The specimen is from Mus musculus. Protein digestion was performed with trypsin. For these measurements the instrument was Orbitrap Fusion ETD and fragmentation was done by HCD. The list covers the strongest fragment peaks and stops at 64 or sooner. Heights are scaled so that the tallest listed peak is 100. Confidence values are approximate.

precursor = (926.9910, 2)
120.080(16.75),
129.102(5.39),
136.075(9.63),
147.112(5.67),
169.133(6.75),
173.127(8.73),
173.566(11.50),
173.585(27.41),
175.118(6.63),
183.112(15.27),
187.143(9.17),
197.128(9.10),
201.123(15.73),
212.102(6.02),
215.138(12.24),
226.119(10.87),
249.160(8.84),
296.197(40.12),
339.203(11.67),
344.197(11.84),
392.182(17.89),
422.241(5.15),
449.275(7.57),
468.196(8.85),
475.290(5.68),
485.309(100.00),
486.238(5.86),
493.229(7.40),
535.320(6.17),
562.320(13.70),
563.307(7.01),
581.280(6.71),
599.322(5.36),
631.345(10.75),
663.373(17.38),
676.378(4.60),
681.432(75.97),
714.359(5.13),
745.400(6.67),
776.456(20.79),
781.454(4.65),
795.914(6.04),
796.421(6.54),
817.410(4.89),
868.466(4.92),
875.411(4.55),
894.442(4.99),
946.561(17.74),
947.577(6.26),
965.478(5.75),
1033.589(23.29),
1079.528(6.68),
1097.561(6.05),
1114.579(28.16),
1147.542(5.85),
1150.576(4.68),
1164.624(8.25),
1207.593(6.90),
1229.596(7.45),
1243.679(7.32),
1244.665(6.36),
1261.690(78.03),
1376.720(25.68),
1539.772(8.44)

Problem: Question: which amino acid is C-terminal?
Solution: That is lysine (K).

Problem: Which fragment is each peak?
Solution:
147.11 → y1
475.29 → y4
562.32 → y5
663.37 → y6
776.46 → y7
946.56 → y9
1033.59 → y10
1164.62 → y11
1261.69 → y12
631.35 → y12^2
1376.72 → y13
1539.77 → y14
201.12 → b2
129.10 → y1-H2O
1243.68 → y12-H2O
1244.67 → y12-NH3
868.47 → y16-H2O^2
183.11 → b2-H2O
296.20 → b3-H2O
173.13 → a2
392.18 → internal-LYD
486.24 → internal-PMSGI
493.23 → internal-TLYD
599.32 → internal-PMSGIL
136.08 → imm(Y)

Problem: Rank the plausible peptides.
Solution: VTLYDPMSGILTSVQTK, probability 0.99